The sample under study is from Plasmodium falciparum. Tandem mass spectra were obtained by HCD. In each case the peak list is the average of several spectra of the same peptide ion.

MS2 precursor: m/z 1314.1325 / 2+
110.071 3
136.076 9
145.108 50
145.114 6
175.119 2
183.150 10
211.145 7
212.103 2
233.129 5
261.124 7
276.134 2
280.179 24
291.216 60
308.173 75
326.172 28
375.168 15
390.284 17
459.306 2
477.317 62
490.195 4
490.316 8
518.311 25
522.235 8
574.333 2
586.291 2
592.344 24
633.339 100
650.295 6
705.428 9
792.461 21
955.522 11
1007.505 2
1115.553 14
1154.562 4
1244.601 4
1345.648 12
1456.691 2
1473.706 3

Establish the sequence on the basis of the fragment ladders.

The 2+ precursor at m/z 1314.1325 corresponds to a neutral mass of 2626.250 Da.

y series, reading in from the C-terminus, initial value water plus a proton (19.018):
y1 291.216: +272.198 = K(+144.10)
y2 390.284: +99.068 = V
y3 477.317: +87.033 = S
y4 592.344: +115.027 = D
y5 705.428: +113.084 = L/I
y6 792.461: +87.033 = S
y7 955.522: +163.061 = Y
y(n) 1115.553: +160.031 = possibly C + G
y(n) 1244.601: +129.048 = E
y(n) 1345.648: +101.047 = T
y(n) 1473.706: +128.058 = Q
Going from the last y ion to the whole peptide (MH+): 1153.55 = a gap of unknown composition

b ions: N-terminus first, starting mass one proton (1.007):
b1 308.173: +307.166 = Y with the terminal +144.10
b3 518.311: +210.138 = possibly L/I + P
b4 633.339: +115.028 = D
b(n) 1007.505: +374.166 = a gap of unknown composition
b(n) 1154.562: +147.057 = F

These singly charged ions give only part of the sequence: [iTRAQ4plex]-Y<gap 210.138>D<gap 374.166>FQTE<gap 160.031>YSLDSVK[iTRAQ4plex]. Any L could be I.

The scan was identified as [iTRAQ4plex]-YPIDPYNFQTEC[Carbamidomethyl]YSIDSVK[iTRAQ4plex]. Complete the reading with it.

Gap 210.138 -> PI (210.137)
Gap 374.166 -> PYN (374.159)
Gap 160.031 -> C[Carbamidomethyl] (160.031)
Its calculated mass is 2626.250 Da, and the precursor gives 2626.250.

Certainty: 0.99
Annotation: 291.216 y1+, 390.284 y2+, 477.317 y3+, 592.344 y4+, 705.428 y5+, 792.461 y6+, 955.522 y7+, 1115.553 y8+, 1244.601 y9+, 1345.648 y10+, 1473.706 y11+, 308.173 b1+, 518.311 b3+, 633.339 b4+, 1007.505 b7+, 1154.562 b8+, 459.306 y3-H2O+, 574.333 y4-H2O+, 1456.691 y11-NH3+, 280.179 a1+, 490.316 a3+, 183.150 int PI-CO, 211.145 int PI, 233.129 int PY-CO, 261.124 int PY, 276.134 int FQ, 326.172 int PID, 375.168 int PYN, 490.195 int DPYN, 522.235 int PYNF, 586.291 int PIDPY, 650.295 int PYNFQ, 136.076 immonium Y, 145.108 intact tag